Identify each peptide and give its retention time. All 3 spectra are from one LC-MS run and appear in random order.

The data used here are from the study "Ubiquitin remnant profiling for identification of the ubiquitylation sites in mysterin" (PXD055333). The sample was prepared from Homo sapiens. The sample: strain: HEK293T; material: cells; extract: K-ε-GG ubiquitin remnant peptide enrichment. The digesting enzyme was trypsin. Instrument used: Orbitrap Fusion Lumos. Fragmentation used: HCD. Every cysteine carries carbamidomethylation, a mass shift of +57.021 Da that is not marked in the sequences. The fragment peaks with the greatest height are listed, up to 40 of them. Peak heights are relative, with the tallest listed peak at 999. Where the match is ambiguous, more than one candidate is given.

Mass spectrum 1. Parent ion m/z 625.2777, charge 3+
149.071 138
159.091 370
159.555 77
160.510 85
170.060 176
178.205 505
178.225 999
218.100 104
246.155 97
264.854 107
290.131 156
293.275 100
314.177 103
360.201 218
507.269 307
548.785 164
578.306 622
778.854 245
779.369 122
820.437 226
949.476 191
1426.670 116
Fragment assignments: 246.155 (y2+ +AR), 360.201 (y3+ +N), 507.269 (y4+ +F), 578.306 (y5+ +A), 820.437 (y6+ +K(+114.04)), 949.476 (y7+ +E), 548.785 (y8++ +F), 778.854 (y12++), 290.131 (a2+), 159.091 (W immonium)
Ranked matches:
1. WMSEEDFEK(+114.04)AFNAR, probability 0.99
Recorded at 77.2 min

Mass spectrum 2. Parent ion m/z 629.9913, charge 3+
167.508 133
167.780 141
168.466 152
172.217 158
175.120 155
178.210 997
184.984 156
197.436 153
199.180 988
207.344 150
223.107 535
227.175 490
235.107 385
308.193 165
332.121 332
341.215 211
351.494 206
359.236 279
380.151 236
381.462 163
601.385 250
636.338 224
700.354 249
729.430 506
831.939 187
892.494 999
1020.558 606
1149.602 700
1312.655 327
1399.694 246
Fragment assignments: 175.120 (y1+ +R), 359.236 (y3+ +AL), 601.385 (y4+ +K(+114.04)), 729.430 (y5+ +Q), 892.494 (y6+ +Y), 1020.558 (y7+ +Q), 1149.602 (y8+ +E), 1312.655 (y9+ +Y), 1399.694 (y10+ +S), 700.354 (y10++), 227.175 (b2+ +LL), 199.180 (a2+), 235.107 (int. FS)
Ranked matches:
1. LLDFSYEQYQK(+114.04)ALR, probability 0.99
Recorded at 75.2 min

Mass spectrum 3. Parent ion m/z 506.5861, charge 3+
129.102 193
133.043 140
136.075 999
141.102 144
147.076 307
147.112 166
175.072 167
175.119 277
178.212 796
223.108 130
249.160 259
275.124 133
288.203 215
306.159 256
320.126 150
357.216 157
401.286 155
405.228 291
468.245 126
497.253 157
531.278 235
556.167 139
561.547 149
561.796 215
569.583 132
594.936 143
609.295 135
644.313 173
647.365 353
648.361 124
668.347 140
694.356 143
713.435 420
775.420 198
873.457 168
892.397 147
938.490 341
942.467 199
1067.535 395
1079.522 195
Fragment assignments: 175.119 (y1+ +R), 306.159 (y2+ +M), 405.228 (y3+ +V), 647.365 (y4+ +K(+114.04)), 775.420 (y5+ +Q), 938.490 (y6+ +Y), 1067.535 (y7+ +E), 175.072 (b2+ +SS), 320.126 (b3-H2O+), 147.076 (a2+), 136.075 (Y immonium)
Ranked matches:
1. SSYLEYQK(+114.04)VMR, probability 0.99
Recorded at 56.0 min